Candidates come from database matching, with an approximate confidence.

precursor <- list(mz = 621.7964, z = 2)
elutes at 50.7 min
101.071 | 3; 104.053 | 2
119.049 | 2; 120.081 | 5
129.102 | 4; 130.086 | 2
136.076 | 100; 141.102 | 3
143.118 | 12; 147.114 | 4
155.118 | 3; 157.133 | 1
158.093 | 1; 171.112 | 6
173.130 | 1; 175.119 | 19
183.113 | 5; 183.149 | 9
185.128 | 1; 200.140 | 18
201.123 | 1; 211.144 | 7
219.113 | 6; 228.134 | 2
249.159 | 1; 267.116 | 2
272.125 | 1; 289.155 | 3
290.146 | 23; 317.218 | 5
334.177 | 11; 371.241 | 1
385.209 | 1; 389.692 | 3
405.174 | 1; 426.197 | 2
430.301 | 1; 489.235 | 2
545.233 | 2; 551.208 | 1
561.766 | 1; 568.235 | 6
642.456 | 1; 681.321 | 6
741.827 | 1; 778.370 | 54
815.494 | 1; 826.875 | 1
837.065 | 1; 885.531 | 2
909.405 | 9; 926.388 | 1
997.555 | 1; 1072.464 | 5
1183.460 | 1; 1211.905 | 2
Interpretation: GLYMPLYDDR 99%
Formula: C56H83N13O17S | Precursor mass error: +2.6 ppm | Matched intensity: 74% | Bond coverage: 8 of 9 | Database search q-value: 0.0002 | Protein: Uncharacterized protein (TPE_1130, S6A3J8) | Order not shown by the fragments: G1-L2
Annotated peaks: 175.119 -> y1 | 290.146 -> y2 | 405.174 -> y3 | 568.235 -> y4 | 681.321 -> y5 | 778.370 -> y6 | 389.692 -> y6 2+ | 909.405 -> y7 | 1072.464 -> y8 | 171.112 -> b2 | 334.177 -> b3 | 158.093 -> y1-NH3 | 551.208 -> y4-NH3 | 143.118 -> a2 | 183.149 -> PL-CO internal | 211.144 -> PL internal | 489.235 -> PLYD internal | 104.053 -> imm. M | 136.076 -> imm. Y

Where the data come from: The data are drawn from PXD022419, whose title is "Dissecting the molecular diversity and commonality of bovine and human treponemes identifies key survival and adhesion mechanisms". Sample conditions: organism: Treponema pedis; material: cell pellet. The protein sample was treated with trypsin for digestion. MS/MS acquired on Q Exactive.